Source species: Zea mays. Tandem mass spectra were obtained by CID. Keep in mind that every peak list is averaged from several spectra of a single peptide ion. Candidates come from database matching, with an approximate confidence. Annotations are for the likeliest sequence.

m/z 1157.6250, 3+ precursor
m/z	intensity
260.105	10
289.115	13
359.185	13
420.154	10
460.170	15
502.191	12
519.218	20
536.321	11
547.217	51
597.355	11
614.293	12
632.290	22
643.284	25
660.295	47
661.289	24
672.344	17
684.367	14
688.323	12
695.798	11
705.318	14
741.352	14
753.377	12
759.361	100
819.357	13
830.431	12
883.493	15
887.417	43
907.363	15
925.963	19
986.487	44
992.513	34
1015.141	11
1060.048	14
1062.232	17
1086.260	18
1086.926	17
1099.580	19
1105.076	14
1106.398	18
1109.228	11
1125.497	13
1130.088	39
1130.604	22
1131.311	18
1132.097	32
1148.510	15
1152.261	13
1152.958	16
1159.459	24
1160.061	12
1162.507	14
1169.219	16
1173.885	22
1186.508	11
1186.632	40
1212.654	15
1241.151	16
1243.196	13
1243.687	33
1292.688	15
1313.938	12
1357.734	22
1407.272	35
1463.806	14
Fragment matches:
- 1130.088: y21²⁺
- 1186.632: y22²⁺
- 1243.196: y23²⁺
- 1292.688: y24²⁺
- 547.217: b5
- 660.295: b6
- 759.361: b7
- 887.417: b8
- 986.487: b9
- 1099.580: b10
- 1212.654: b11
- 1241.151: b23²⁺
- 741.352: b7-H2O
- 519.218: a5
- 661.289: b6 13C
- 1130.604: y21²⁺ 13C
- 1243.687: y23²⁺ 13C
Rank 1: SEAMQLVQVIIPAESAHLTVSYLGDLGLLQFK (fairly confident)
Mods: none | Formula: C158H256N38O47S | Theoretical neutral mass: 3469.8531 Da | Intensity explained: 42% | Residues whose order the peaks leave open: S1-Q5, P12-L23, G24-K32